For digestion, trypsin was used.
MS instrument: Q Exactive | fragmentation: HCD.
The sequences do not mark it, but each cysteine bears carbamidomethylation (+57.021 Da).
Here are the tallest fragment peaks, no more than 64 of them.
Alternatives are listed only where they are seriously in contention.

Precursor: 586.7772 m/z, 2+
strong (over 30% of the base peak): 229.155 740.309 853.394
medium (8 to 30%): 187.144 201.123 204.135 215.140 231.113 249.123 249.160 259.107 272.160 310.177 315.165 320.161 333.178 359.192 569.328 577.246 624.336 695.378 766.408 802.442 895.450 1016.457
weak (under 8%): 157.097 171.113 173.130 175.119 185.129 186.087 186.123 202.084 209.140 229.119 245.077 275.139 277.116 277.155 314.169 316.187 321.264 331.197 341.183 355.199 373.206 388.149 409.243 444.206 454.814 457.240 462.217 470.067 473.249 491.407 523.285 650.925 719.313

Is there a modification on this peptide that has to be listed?
None to report.

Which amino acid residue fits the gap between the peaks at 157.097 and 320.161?
The gap is 163.064, which matches tyrosine (Y), residue mass 163.063.

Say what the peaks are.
{"157.10": "b2", "186.12": "y2-H2O", "204.14": "y2", "315.17": "y3-H2O", "320.16": "b3", "333.18": "y3", "444.21": "y4-H2O", "462.22": "y4", "577.25": "y5", "740.31": "y6", "853.39": "y7", "1016.46": "y8"}

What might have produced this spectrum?
GVYLYDEEGK
Posterior probability: 99%
Probably mixed in: EFEAATNVYK, charge 2, m/z 586.29; its peaks: b2 277.12, y2 310.18, y3 409.24, y4 523.29, y5 624.34, y7 766.41, y8 895.45